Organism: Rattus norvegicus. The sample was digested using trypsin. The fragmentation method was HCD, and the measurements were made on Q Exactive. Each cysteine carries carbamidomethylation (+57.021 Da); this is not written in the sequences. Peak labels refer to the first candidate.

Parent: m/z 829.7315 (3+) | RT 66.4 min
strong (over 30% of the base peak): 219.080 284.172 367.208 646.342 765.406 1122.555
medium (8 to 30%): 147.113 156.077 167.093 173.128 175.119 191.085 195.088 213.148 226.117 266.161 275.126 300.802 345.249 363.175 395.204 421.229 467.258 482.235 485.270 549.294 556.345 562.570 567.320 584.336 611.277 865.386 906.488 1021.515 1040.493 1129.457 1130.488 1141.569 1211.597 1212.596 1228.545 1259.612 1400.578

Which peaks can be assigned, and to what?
{"147.113": "y1 +K", "284.172": "y2 +H", "421.229": "y3 +H", "549.294": "y4 +Q", "646.342": "y5 +P", "906.488": "y7 +FI", "1021.515": "y8 +D", "1122.555": "y9 +T", "1259.612": "y10 +H", "395.204": "b4", "482.235": "b5 +S", "611.277": "b6 +E", "1228.545": "b12", "266.161": "y2-H2O", "173.128": "a2", "367.208": "a4", "167.093": "internal-GH-CO", "195.088": "internal-GH", "226.117": "internal-PQ", "275.126": "internal-HH", "363.175": "internal-PQH"}

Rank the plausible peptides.
LSGHSEFEAGNVHTDFIPQHHK (99%)

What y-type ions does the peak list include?
y1, y2, y3, y4, y5, y7, y8, y9 and y10.

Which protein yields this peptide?
Methylcrotonoyl-CoA carboxylase subunit alpha, mitochondrial (Mccc1, Q5I0C3), residues 469 to 490.

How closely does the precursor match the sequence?
That is an error of 0.0 ppm, since the calculated m/z is 829.7315.

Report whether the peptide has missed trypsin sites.
Zero missed sites.